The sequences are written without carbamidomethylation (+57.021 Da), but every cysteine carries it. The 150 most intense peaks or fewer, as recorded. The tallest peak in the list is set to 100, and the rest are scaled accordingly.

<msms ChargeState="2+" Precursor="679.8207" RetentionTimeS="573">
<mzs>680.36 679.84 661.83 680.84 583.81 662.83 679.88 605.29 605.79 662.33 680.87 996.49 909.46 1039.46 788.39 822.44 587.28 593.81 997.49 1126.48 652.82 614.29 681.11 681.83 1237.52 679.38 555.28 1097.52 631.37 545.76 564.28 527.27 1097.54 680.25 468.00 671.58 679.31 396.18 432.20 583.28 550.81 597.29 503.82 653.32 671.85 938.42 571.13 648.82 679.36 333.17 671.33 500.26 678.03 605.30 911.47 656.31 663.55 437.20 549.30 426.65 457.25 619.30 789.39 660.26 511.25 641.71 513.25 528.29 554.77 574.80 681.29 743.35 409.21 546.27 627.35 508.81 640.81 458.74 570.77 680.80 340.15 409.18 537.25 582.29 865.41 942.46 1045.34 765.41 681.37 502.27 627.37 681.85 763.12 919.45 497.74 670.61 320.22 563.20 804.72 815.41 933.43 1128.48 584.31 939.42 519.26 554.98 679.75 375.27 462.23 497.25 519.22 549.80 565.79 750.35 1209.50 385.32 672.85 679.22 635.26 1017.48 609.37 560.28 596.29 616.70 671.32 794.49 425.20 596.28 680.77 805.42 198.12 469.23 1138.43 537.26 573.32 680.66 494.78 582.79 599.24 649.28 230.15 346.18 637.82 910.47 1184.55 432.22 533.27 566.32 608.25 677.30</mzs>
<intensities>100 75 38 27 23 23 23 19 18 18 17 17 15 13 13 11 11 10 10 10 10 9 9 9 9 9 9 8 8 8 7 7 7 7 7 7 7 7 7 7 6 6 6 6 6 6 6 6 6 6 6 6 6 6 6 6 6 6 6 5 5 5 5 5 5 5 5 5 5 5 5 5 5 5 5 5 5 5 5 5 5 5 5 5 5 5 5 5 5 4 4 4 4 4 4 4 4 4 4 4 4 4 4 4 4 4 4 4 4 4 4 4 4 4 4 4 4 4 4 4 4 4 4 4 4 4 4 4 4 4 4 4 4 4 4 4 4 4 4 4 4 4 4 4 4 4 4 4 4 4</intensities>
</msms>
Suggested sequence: SSSTSSGRTSTSTL (almost certain)
Chemical formula: C51H91N17O26 | Calculated mass: 1357.6321 Da | Precursor mass error: -3.9 ppm | Cleavages seen: 10 of 13 | From protein: Ubiquitin-associated protein 2-like (UBAP2L, Q14157) | Protein's organism: Homo sapiens | Measured neutral mass: 1357.627 Da
What each peak is: 320.22 -> y3; 609.37 -> y6; 765.41 -> y7; 822.44 -> y8; 909.46 -> y9; 996.49 -> y10; 1097.52 -> y11; 1184.55 -> y12; 537.25 -> b6; 750.35 -> b8; 938.42 -> b10; 1039.46 -> b11; 1126.48 -> b12; 432.20 -> b5-18; 519.26 -> b6-18; 1209.50 -> b13-18; 939.42 -> b10 isotope; 997.49 -> y10 isotope

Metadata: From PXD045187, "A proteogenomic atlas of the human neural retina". Origin (species): Homo sapiens. The sample: material: neural retina; clinical group: healthy (no visual impairment). Protein cleavage by chymotrypsin. Instrument | timsTOF Pro 2. Fragments were measured at unit resolution, so match them within 0.5 m/z.